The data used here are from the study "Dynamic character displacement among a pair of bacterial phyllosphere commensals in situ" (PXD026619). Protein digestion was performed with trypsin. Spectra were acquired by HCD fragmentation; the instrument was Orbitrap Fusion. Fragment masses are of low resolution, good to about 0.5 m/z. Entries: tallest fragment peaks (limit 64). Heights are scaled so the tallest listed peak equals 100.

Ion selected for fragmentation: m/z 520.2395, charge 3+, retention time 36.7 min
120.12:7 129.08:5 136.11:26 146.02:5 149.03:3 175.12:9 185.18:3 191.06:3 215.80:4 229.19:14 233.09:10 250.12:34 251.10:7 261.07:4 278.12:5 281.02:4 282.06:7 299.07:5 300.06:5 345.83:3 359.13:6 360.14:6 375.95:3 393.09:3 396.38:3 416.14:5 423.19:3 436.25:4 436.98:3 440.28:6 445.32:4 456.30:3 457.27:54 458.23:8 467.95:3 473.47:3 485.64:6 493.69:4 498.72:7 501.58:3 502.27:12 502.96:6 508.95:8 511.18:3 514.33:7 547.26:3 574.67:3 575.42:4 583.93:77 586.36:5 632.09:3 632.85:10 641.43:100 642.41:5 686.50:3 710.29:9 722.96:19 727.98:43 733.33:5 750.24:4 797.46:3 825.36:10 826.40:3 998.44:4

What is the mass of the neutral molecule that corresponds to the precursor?
In daltons, 1557.697, from (m/z − 1.00728) × 3.

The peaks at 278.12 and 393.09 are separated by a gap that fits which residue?
Taking the difference yields 114.97, in agreement with aspartate (D), residue mass 115.03.

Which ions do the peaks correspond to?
{"641.43": "y10++", "583.93": "y9++", "457.27": "y4", "250.12": "a2", "136.11": "Imm-Y", "722.96": "y11++", "229.19": "y4++", "502.27": "y8++", "175.12": "y1", "458.23": "y4 iso1", "120.12": "Imm-F", "360.14": "y3", "278.12": "b2", "586.36": "y5", "733.33": "y6", "445.32": "y7++", "261.07": "b2-NH3", "393.09": "b3"}

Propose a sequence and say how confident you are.
NYDYNRFEPGQR
Posterior probability: 99%

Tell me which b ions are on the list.
b2 and b3.

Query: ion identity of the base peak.
The ion y10++ gives the peak at m/z 641.43; it corresponds to the last 10 residues (DYNRFEPGQR), charge 2+.